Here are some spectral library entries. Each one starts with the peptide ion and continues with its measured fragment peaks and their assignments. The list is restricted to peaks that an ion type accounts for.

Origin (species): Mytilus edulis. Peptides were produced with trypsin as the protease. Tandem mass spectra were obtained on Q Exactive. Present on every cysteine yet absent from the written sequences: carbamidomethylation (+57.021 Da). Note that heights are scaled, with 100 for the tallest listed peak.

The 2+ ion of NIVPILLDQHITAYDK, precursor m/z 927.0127
129.102 14 y1-H2O
136.075 21 Imm-Y
200.139 100 a2
228.134 83 b2
262.139 5 y2
324.228 17 int(PIL)
327.203 25 b3
494.230 8 int(LDQH)
552.338 6 int(PILLD)
597.285 18 y5
763.912 24 y13 2+
847.429 6 y7
975.484 16 y8
1090.512 14 y9
1091.511 15 y9 iso1
1203.591 19 y10
1316.686 16 y11
1526.821 56 y13
1527.821 65 y13 iso1
Conf.: near certain, 99%

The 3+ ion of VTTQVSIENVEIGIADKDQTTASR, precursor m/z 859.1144
183.112 11 b2-H2O
201.124 14 b2
412.217 9 b4-H2O
430.229 10 b4
663.345 32 y6
688.364 9 y13 2+
752.880 12 y14 2+
753.383 17 y14 2+ iso1
778.367 12 y7
906.464 18 y8
923.955 30 y17 2+
1021.486 16 y9
1024.012 49 y19 2+
1092.519 43 y10
1262.633 100 y12
1375.713 37 y13
1504.765 46 y14
Conf.: near certain, 99%

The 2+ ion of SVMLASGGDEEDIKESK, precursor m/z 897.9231
129.102 37 y1-H2O
130.086 4 y1-NH3
147.112 8 y1
159.112 43 a2
187.107 73 b2
217.136 32 int(ML-CO)
234.145 4 y2
245.074 5 int(DE)
245.130 23 int(ML)
316.168 8 int(MLA)
318.147 88 b3
345.174 19 y3-H2O
363.185 9 y3
374.116 6 int(DEE)
413.222 7 b4-H2O
431.231 17 b4
474.274 5 a5
491.281 38 y4
502.265 4 b5
603.767 5 y11 2+
604.366 29 y5
682.806 6 y13 2+
719.390 14 y6
848.429 8 y7
977.481 18 y8
1092.505 9 y9
1149.524 23 y10
1206.550 43 y11
1293.574 100 y12
1346.596 19 y13-H2O
1364.617 82 y13
1477.693 24 y14
Conf.: near certain, 99%

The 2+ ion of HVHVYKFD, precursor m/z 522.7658
84.081 36 Imm-K-NH3
110.071 100 Imm-H
120.080 63 Imm-F
136.075 17 Imm-Y
209.139 100 a2
237.134 74 b2
281.112 15 y2
292.164 19 int(YK)
336.202 9 int(VHV)
356.182 30 b3-H2O
374.193 8 b3
382.711 3 b6 2+
400.197 11 int(HVY)
404.702 6 y6 2+
409.208 9 y3
439.229 4 int(YKF)
445.265 5 a4
447.240 4 b7-H2O 2+
473.260 14 b4
528.287 5 int(HVYK)
572.270 9 y4
608.328 4 a5
636.324 8 b5
808.394 9 y6
Conf.: near certain, 99%

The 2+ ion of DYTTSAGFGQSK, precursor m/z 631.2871
101.071 16 Imm-Q
120.080 33 Imm-F
129.065 9 int(AG)
129.102 69 y1-H2O
130.086 30 y1-NH3
136.075 40 Imm-Y
147.112 29 y1
159.076 4 int(SA)
234.144 16 y2
251.102 100 a2
279.096 21 b2
345.179 4 y3-NH3
362.132 11 b3-H2O
419.223 17 y4
623.315 29 y6
694.350 24 y7
781.381 38 y8
882.428 27 y9
983.476 20 y10
Conf.: near certain, 99%